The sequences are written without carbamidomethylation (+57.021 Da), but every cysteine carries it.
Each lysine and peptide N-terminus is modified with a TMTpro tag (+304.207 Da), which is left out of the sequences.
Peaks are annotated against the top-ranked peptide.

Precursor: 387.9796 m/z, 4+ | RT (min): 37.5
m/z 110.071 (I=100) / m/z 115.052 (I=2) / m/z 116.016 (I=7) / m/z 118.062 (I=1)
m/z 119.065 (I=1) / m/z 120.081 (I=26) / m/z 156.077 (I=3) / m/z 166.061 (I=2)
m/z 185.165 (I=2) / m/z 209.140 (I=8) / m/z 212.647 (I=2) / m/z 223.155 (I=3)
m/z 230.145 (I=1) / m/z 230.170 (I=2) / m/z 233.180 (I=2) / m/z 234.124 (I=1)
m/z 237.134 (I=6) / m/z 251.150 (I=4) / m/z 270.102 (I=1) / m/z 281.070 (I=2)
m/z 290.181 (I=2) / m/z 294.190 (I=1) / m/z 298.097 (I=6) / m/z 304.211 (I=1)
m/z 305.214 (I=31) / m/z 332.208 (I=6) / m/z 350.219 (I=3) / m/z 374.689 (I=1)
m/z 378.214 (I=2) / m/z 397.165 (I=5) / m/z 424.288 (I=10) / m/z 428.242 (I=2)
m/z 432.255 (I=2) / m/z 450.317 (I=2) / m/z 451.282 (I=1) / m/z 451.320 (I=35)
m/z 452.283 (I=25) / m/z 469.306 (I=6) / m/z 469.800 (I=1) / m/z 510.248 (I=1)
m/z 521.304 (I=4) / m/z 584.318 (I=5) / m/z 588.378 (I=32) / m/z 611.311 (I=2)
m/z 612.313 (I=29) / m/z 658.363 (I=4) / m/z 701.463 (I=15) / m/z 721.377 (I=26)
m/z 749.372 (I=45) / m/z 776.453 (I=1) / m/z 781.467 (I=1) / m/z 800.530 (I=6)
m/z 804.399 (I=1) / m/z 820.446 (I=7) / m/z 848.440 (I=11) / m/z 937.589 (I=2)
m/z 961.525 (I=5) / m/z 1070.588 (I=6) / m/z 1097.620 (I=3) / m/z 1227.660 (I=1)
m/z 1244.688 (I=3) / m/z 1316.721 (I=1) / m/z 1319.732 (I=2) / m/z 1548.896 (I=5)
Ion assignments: y1 (451.32); y2 (588.38); y3 (701.46); y4 (800.53); y5 (937.59); y6 (1097.62); b1 (452.28); b2 (612.31); b3 (749.37); b4 (848.44); b5 (961.53); a1 (424.29); a2 (584.32); a3 (721.38); a4 (820.45); precursor (1548.90); internal-HV-28 (209.14); internal-LH-28 (223.16); internal-HV (237.13); internal-LH (251.15); internal-CH-28 (270.10); internal-CH (298.10); internal-HVL (350.22); internal-CHV (397.17); internal-CHVL (510.25); imm. H (110.07); imm. F (120.08); intact tag (305.21)
Candidate sequences:
#1 FCHVLHK: high
Modifications: only the fixed ones
Monoisotopic mass: 1547.8892 Da
Precursor error: +0.1 ppm
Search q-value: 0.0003
Precursor neutral mass: 1547.889 Da

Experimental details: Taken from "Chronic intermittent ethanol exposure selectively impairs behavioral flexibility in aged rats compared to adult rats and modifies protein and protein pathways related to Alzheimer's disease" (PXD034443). organism=Rattus norvegicus. Sample details: material: hippocampus; time: aged (70 weeks old at start); tmt mix: ethanol gavage and water gavage rats; fraction: 18. enzyme=trypsin. Recorded on Q Exactive HF.